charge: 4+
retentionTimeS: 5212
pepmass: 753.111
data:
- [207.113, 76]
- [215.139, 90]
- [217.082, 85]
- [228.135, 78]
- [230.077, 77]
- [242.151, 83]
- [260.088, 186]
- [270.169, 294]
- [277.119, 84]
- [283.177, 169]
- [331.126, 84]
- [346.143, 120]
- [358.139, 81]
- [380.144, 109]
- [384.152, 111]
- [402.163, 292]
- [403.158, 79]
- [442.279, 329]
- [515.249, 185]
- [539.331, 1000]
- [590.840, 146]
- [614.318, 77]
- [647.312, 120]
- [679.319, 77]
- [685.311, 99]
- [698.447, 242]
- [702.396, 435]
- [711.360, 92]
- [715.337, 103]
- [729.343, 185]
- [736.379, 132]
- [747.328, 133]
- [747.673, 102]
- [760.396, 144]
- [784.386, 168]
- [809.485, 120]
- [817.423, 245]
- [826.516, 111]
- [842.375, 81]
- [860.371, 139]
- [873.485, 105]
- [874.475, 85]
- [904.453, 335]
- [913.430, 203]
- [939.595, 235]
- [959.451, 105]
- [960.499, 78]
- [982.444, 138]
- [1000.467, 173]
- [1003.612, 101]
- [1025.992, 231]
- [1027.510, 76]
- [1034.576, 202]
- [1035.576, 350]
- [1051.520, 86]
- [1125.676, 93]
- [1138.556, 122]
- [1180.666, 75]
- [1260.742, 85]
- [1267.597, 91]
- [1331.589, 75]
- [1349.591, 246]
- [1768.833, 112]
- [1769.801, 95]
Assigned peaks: int ES (217.08); b3 (260.09); y5++ (270.17); int PGK (283.18); b4 (331.13); int VDM (346.14); b5-H2O (384.15); b5 (402.16); y4 (442.28); b6 (515.25); y5 (539.33); b7 (614.32); y6 (702.40); b8 (729.34); y7 (817.42); b9-H2O (842.38); y8 (904.45); b10 (959.45); y18++ (1025.99); y9 (1051.52); y10 (1138.56); y11 (1267.60)
Best candidate: SGDAAIVDMVPGKPMC[Propionamide]VESFSDYPPLGR (tentative)
Measured neutral mass: 3008.415 Da

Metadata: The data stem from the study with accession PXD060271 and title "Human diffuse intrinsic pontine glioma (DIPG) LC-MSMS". The specimen is from Homo sapiens. Sample details: material: cells; extract: anti-Flag immunoprecipitation. Protease for the digest: trypsin. Tandem mass spectra were obtained on Q Exactive HF by means of HCD fragmentation.